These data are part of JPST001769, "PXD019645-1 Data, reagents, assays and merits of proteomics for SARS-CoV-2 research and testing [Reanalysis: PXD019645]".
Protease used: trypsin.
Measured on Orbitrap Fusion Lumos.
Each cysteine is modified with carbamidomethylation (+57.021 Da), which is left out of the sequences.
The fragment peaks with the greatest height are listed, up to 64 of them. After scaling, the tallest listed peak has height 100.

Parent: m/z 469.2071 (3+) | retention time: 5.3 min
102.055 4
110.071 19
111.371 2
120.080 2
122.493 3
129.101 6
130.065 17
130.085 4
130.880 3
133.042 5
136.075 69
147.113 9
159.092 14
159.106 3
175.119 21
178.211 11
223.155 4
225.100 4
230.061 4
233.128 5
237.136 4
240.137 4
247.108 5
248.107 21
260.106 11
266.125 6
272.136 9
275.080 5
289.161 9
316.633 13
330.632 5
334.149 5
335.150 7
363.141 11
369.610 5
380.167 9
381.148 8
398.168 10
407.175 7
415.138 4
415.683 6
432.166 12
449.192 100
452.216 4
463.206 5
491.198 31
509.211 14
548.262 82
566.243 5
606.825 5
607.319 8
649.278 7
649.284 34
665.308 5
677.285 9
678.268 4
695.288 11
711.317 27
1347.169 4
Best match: ENHQWYVCNR
Match probability: 99%
Not ruled out: -
Formula: C60H84N20O18S | Mass error: +0.1 ppm | Explained intensity: 68% | Cleavages seen: 7 of 9 | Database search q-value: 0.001 | Order not shown by the fragments: E1-H3
Fragment ions:
102.055 4 a1+
110.071 19 imm. H
111.371 2 n/a
120.080 2 n/a
122.493 3 n/a
129.101 6 n/a
130.065 17 n/a
130.085 4 n/a
130.880 3 n/a
133.042 5 imm. C(cam)
136.075 69 imm. Y
147.113 9 n/a
159.092 14 imm. W
159.106 3 n/a
175.119 21 y1+
178.211 11 n/a
223.155 4 n/a
225.100 4 y3++
230.061 4 n/a
233.128 5 n/a
237.136 4 n/a
240.137 4 n/a
247.108 5 n/a
248.107 21 n/a
260.106 11 int(VC)
266.125 6 y4-NH3++
272.136 9 y2-NH3+
275.080 5 int(CN)
289.161 9 y2+
316.633 13 n/a
330.632 5 n/a
334.149 5 n/a
335.150 7 n/a
363.141 11 b3-H2O+
369.610 5 n/a
380.167 9 int(NHQ)
381.148 8 b3+
398.168 10 n/a
407.175 7 n/a
415.138 4 n/a
415.683 6 n/a
432.166 12 y3-NH3+
449.192 100 y3+
452.216 4 n/a
463.206 5 parent-H2O+++
491.198 31 b4-H2O+
509.211 14 b4+
548.262 82 y4+
566.243 5 int(NHQW)
606.825 5 n/a
607.319 8 n/a
649.278 7 n/a
649.284 34 n/a
665.308 5 n/a
677.285 9 b5-H2O+
678.268 4 b5-NH3+
695.288 11 b5+
711.317 27 y5+
1347.169 4 n/a